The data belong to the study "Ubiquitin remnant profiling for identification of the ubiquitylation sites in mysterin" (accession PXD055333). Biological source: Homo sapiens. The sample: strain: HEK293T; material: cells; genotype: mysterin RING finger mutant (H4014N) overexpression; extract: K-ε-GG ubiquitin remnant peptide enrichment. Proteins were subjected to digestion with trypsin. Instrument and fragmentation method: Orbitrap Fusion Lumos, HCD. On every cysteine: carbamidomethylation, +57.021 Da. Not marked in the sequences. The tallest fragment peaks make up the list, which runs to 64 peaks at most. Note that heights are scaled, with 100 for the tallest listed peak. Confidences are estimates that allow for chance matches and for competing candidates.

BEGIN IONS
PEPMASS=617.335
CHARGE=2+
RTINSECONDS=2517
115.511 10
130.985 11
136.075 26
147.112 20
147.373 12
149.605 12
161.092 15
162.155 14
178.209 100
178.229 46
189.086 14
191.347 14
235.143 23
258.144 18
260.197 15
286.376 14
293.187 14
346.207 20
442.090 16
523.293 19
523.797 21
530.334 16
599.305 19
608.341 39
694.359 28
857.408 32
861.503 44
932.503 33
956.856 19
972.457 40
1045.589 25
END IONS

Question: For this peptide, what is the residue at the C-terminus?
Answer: Lysine, symbol K.

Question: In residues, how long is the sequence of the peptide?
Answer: 10 residues long.

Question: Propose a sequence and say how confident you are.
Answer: TSLCK(gg)ALAQK - 99%

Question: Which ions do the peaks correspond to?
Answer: 147.112 y1; 161.092 a2; 189.086 b2; 258.144 y2-17; 346.207 y3; 523.293 y8^2; 523.797 y8^2+i; 530.334 y5; 932.503 y7; 1045.589 y8

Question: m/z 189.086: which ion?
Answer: m/z 189.086 is identified as b2, representing the first 2 residues (TS), charge 1+.